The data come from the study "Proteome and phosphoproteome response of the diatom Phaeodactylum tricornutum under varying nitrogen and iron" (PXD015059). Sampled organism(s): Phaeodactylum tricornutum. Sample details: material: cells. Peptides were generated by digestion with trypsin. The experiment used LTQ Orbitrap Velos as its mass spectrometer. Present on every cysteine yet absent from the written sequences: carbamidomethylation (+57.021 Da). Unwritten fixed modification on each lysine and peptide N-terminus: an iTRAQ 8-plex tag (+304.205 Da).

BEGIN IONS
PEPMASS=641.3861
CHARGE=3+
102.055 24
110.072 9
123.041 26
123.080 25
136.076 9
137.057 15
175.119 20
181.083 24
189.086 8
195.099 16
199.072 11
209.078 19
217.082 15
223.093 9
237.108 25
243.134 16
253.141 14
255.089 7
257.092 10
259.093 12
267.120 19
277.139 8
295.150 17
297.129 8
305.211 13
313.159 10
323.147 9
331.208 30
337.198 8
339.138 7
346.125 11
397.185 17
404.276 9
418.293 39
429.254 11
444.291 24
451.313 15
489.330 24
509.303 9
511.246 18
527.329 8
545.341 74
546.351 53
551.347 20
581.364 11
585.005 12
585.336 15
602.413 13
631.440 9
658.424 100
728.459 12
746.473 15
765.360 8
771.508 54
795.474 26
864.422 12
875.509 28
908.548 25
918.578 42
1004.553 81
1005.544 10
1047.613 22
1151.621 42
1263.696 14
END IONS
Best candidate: LAGISEEFLLTLGVR
Assignment confidence: probable
Monoisotopic mass: 1921.1191 Da
Error: +9.0 ppm
Matched intensity: 58%
Bonds covered: 13 of 14
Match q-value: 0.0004
From protein: Sacsin/Nov domain-containing protein (PHATRDRAFT_bd1500, B7S4H2)
Observed mass: 1921.136 Da
Residues the ladder does not order: G13-V14
Fragment matches: 102.055 (immonium E); 175.119 (y1); 189.086 (internal SE-CO); 199.072 (internal SE-H2O); 217.082 (internal SE); 259.093 (internal EE); 305.211 (intact tag); 331.208 (y3); 346.125 (internal SEE); 418.293 (b1); 444.291 (y4); 489.330 (b2); 527.329 (y5-H2O); 545.341 (y5); 546.351 (b3); 658.424 (y6); 728.459 (b5-H2O); 746.473 (b5); 771.508 (y7); 875.509 (b6); 918.578 (y8); 1004.553 (b7); 1047.613 (y9); 1151.621 (b8); 1263.696 (y11)